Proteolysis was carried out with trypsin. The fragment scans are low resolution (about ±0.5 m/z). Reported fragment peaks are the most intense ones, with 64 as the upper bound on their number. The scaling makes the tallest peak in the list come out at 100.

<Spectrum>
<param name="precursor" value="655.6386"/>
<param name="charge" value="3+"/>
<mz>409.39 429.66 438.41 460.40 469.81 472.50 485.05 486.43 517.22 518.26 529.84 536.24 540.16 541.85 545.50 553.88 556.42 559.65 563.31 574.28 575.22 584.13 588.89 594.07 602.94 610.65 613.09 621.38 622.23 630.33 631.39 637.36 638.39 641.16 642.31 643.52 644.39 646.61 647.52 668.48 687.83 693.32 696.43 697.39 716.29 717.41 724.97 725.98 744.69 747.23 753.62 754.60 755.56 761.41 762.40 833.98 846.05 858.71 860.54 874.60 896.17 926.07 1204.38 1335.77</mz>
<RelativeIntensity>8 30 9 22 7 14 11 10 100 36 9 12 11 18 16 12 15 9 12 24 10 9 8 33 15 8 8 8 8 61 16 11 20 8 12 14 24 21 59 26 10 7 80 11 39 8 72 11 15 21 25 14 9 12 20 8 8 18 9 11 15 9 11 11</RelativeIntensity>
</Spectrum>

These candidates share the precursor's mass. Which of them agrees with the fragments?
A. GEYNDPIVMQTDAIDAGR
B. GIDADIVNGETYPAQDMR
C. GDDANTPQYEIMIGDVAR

C, namely GDDANTPQYEIMIGDVAR. The b and y ions that match come to 3 for A, 5 for B and 12 for C.

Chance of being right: 0.99
Matched peaks:
y4	460.40
y5	517.22
y5 M+1	518.26
b6	574.28
b6 M+1	575.22
y10++	584.13
b11-H2O++	594.07
b11++	602.94
y6	630.33
y6 M+1	631.39
y11++	647.52
b12++	668.48
y12++	696.43
b13++	724.97
y13++	747.23
b14++	753.62
y7	761.41
b16++	860.54
y8	874.60
b17++	896.17
b11	1204.38
b12	1335.77